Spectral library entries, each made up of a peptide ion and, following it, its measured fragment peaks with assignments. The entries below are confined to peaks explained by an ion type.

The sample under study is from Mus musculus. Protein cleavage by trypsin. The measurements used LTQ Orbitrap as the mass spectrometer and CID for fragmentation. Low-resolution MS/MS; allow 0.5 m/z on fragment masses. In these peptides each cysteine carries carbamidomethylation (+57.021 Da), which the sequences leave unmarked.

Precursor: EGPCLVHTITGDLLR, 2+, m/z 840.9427
* 401.45 (6.1) <y3>
* 573.51 (2.4) <y5>
* 674.43 (5.5) <y6>
* 775.49 (3.6) <b7-H2O>
* 776.73 (11.8) <y14++>
* 787.68 (3.9) <y7>
* 788.73 (2.0) <y7 13C>
* 793.50 (2.5) <b7>
* 832.20 (100.0) <precursor-H2O++>
* 876.52 (2.0) <b8-H2O>
* 888.63 (8.8) <y8>
* 889.63 (4.1) <y8 13C>
* 1007.61 (2.3) <b9>
* 1025.64 (15.8) <y9>
* 1026.69 (10.1) <y9 13C>
* 1124.76 (6.8) <y10>
* 1125.74 (2.9) <y10 13C>
* 1262.75 (6.0) <b12-H2O>
* 1263.66 (3.3) <b12-H2O 13C>
Confidence in the match: 99%

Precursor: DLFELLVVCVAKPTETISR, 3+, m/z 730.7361
* 402.69 (30.2) <y7++>
* 466.72 (53.7) <y8++>
* 501.82 (7.7) <y9++>
* 505.32 (7.1) <b4>
* 618.43 (16.9) <b5>
* 619.52 (8.3) <b5 13C>
* 631.62 (45.6) <y11++>
* 681.27 (35.2) <y12++>
* 688.47 (7.0) <y6-H2O>
* 694.81 (53.2) <b12++>
* 713.54 (26.9) <b6-H2O>
* 714.63 (8.1) <b6-H2O 13C>
* 743.14 (7.2) <b13++>
* 803.59 (100.0) <y7>
* 830.70 (46.2) <b7>
* 831.68 (7.8) <b7 13C>
* 899.81 (9.3) <b16-H2O++ or y16-NH3++>
* 908.76 (51.7) <b16++>
* 929.75 (23.4) <b8>
* 930.77 (14.4) <b8 13C>
* 982.00 (68.7) <y17++>
* 1188.67 (6.6) <b10>
* 1259.77 (28.5) <b11>
Confidence in the match: 99%